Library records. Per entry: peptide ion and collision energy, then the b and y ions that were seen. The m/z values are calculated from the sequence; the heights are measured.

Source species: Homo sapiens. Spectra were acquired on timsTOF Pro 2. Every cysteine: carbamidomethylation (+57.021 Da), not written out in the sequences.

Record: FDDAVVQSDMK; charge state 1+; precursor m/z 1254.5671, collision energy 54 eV
378.130; 97% = b3+
449.167; 38% = b4+
548.235; 55% = b5+
608.271; 100% = y5+
647.304; 61% = b6+
707.339; 45% = y6+
862.394; 75% = b8+
877.445; 43% = y8+
977.421; 64% = b9+

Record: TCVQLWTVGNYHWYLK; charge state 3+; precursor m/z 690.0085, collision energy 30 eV
361.154; 44% = b3+
540.767; 62% = y8++
602.297; 52% = b5+
609.340; 40% = y4+
640.825; 100% = y10++
733.864; 70% = y11++
746.398; 58% = y5+
790.406; 52% = y12++
854.436; 49% = y13++
903.970; 56% = y14++
961.456; 9% = b15++
1023.505; 31% = y7+
1080.526; 41% = y8+
1280.642; 20% = y10+

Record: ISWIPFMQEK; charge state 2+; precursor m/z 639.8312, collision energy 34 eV
387.203; 47% = b3+
404.214; 50% = y3+
535.254; 100% = y4+
682.323; 29% = y5+
744.408; 12% = b6+
779.376; 81% = y6+
892.460; 54% = y7+
1078.539; 23% = y8+
1165.571; 58% = y9+

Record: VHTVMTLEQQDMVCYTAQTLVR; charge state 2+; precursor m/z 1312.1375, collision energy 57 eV
338.182; 100% = b3+
616.378; 83% = y5+
782.423; 9% = b7+
788.462; 84% = y7+
911.466; 43% = b8+
1167.583; 75% = b10+
1341.665; 78% = y11+

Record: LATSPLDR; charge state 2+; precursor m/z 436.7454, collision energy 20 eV
373.208; 14% = b4+
403.230; 19% = y3+
500.283; 14% = y4+
587.315; 55% = y5+
688.362; 100% = y6+

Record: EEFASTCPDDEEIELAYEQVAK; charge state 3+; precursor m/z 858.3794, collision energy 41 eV
259.092; 52% = b2+
445.277; 77% = y4+
461.256; 72% = y8++
477.198; 94% = b4+
564.230; 62% = b5+
574.320; 64% = y5+
665.278; 28% = b6+
737.383; 64% = y6+
808.420; 100% = y7+
825.308; 19% = b7+
826.388; 74% = y14++
874.915; 72% = y15++
921.504; 65% = y8+
954.930; 87% = y16++
1050.547; 44% = y9+
1152.415; 30% = b10+
1163.631; 60% = y10+
1410.500; 46% = b12+
1536.743; 60% = y13+

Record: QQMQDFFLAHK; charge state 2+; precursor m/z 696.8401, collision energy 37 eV
355.209; 100% = y3+
468.293; 73% = y4+
615.361; 45% = y5+
762.430; 54% = y6+
877.457; 41% = y7+
1005.515; 82% = y8+
1136.556; 24% = y9+
1246.567; 9% = b10+

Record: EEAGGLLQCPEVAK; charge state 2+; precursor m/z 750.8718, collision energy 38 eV
259.092; 75% = b2+
317.218; 100% = y3+
444.173; 74% = b5+
543.314; 42% = y5+
557.257; 59% = b6+
670.341; 73% = b7+
703.344; 53% = y6+
798.399; 21% = b8+
831.403; 48% = y7+
944.487; 34% = y8+
958.430; 42% = b9+
1057.571; 31% = y9+
1171.614; 23% = y11+
1242.651; 13% = y12+

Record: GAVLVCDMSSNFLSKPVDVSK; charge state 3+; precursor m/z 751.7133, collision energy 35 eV
228.134; 50% = b3+
333.213; 32% = y3+
341.218; 33% = b4+
440.287; 30% = b5+
448.240; 36% = y4+
547.309; 46% = y5+
600.317; 60% = b6+
644.361; 57% = y6+
660.862; 16% = y12++
704.378; 41% = y13++
769.898; 57% = y14++
772.456; 26% = y7+
827.411; 51% = y15++
859.488; 55% = y8+
907.427; 75% = y16++
956.961; 82% = y17++
972.572; 36% = y9+
1013.503; 100% = y18++
1063.037; 38% = y19++
1119.641; 34% = y10+
1233.684; 16% = y11+
1320.716; 17% = y12+

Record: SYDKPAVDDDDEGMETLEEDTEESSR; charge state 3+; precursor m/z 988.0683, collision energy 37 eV
607.268; 65% = y5+
704.281; 70% = b13++
823.343; 39% = y7+
884.846; 98% = b16++
952.385; 80% = y8+
1081.428; 100% = y9+
1101.411; 88% = y19++
1295.560; 67% = y11+